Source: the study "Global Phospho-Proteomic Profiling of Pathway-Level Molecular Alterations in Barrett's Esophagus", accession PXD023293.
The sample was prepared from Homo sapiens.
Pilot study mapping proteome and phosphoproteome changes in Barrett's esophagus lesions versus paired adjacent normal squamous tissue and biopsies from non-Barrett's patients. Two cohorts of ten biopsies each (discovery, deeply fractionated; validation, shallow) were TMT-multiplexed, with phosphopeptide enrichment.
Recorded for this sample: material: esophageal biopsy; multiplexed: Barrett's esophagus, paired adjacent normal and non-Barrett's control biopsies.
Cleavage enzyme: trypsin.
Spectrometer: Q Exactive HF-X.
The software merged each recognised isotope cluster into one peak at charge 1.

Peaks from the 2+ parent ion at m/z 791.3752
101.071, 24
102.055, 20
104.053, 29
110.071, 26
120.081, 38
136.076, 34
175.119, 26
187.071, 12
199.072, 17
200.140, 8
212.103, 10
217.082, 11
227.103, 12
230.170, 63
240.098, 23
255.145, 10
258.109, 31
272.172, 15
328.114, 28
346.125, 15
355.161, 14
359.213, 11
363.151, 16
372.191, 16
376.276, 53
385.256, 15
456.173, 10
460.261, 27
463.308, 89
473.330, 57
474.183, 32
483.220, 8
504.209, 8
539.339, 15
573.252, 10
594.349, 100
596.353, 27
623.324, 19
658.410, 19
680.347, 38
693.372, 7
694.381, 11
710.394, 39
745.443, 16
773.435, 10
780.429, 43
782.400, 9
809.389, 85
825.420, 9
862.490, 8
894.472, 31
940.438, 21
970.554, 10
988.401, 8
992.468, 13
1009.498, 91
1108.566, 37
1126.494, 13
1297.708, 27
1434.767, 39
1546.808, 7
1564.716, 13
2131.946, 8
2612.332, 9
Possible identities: {"DTEQVDNWMSK[TMT6plex]": 0.99}
Mods: a TMT 6/10/11-plex tag on K11 | Elemental formula: C64[13C]4H105N16[15N]O24S | Mass error: +0.9 ppm | Explained intensity: 45% | Bonds covered: 9 of 10 | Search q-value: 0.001 | From protein: Spectrin alpha chain, non-erythrocytic 1 (SPTAN1, Q13813) | Location: 475-485 | Measured neutral mass: 1580.736 Da | Residues whose order the peaks leave open: D1-T2
Peak labels:
101.071,imm. Q
102.055,imm. E
104.053,imm. M
199.072,b2-H2O
217.082,b2
230.170,cleaved tag
328.114,b3-H2O
346.125,b3
376.276,y1
456.173,b4-H2O
463.308,y2
474.183,b4
573.252,b5
594.349,y3
780.429,y4
894.472,y5
988.401,b8
992.468,y6-NH3
1009.498,y6
1108.566,y7